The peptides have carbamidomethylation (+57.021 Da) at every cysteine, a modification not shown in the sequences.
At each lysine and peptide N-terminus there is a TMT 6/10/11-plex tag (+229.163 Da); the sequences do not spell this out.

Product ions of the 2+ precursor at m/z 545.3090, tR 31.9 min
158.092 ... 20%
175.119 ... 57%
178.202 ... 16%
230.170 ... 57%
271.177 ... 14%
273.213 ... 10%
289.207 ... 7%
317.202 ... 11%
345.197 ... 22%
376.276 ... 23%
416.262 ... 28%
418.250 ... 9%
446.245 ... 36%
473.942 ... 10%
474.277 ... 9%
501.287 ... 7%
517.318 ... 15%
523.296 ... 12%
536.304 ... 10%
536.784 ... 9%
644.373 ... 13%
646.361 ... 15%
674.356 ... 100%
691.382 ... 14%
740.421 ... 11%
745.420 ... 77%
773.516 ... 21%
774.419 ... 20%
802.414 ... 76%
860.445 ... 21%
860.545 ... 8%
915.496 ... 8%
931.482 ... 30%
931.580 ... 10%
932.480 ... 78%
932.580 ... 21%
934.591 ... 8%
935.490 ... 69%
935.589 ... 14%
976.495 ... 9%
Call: DTVEQLR
How sure: probable, 90%
PTMs: only the fixed ones | Molecular formula: C43[13C]4H81N12[15N]O16 | Calculated monoisotopic mass: 1088.6029 Da | Mass error: +0.5 ppm | Protein match: Methionine--tRNA ligase, cytoplasmic (Mars1, Q68FL6) | Location: 384-390 | Protein's organism: Mus musculus | Order taken from the database: V3-E4
Annotated peaks:
mz,ion
158.092,y1-17
175.119,y1
230.170,whole tag
271.177,y2-17
317.202,a1
345.197,b1
416.262,y3
418.250,a2
446.245,b2
517.318,a3
536.304,prec-18^2
644.373,y5
646.361,a4
674.356,b4
745.420,y6
774.419,a5
802.414,b5
915.496,b6

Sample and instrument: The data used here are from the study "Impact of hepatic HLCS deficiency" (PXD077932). Biological source: Mus musculus. Recorded for this sample: run type: fraction series; material: liver; genotype: Hlcs floxed; time: 24 h fasted; tmt mix: eGFP-injected control and iCre-injected Hlcs liver knockout; fraction: 6. Digestion was done with trypsin. Spectra were recorded on Orbitrap Fusion Lumos using HCD fragmentation.